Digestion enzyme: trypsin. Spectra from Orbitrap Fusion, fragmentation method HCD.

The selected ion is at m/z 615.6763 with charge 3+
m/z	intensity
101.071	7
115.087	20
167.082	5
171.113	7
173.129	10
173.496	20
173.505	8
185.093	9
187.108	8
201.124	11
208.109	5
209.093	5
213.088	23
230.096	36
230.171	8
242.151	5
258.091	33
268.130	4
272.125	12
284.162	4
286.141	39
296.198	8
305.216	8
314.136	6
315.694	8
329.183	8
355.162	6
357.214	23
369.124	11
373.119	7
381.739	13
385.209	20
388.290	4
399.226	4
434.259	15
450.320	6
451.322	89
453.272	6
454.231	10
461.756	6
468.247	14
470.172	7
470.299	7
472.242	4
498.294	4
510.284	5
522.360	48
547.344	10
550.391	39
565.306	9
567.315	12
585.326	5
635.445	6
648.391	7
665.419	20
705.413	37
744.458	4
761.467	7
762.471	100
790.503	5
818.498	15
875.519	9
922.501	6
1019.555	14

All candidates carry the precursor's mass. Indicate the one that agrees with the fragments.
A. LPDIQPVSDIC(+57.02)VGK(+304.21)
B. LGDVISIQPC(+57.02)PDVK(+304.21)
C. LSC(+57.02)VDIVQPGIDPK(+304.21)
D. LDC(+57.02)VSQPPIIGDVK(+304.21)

Candidate B: LGDVISIQPC(+57.02)PDVK(+304.21).

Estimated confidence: 0.99
Fragment matches: y1 (451.322), y2 (550.391), y3 (665.419), y4 (762.471), y4²⁺ (381.739), y5 (922.501), y5²⁺ (461.756), y6 (1019.555), y6²⁺ (510.284), b2 (171.113), b3 (286.141), b4 (385.209), b5 (498.294), b6 (585.326), y3-NH3 (648.391), y4-H2O (744.458), y7-H2O²⁺ (565.306), b3-H2O (268.130), b6-H2O (567.315), a4 (357.214), a5 (470.299), internal-IS-CO (173.129), internal-PD-CO (185.093), internal-IS (201.124), internal-PD (213.088), internal-PC(+57.02)-CO (230.096), internal-IQ (242.151), internal-PC(+57.02) (258.091), internal-GDV (272.125), internal-SIQ (329.183), internal-C(+57.02)PD (373.119), internal-PC(+57.02)PD (470.172), imm(Q) (101.071), whole tag (305.216)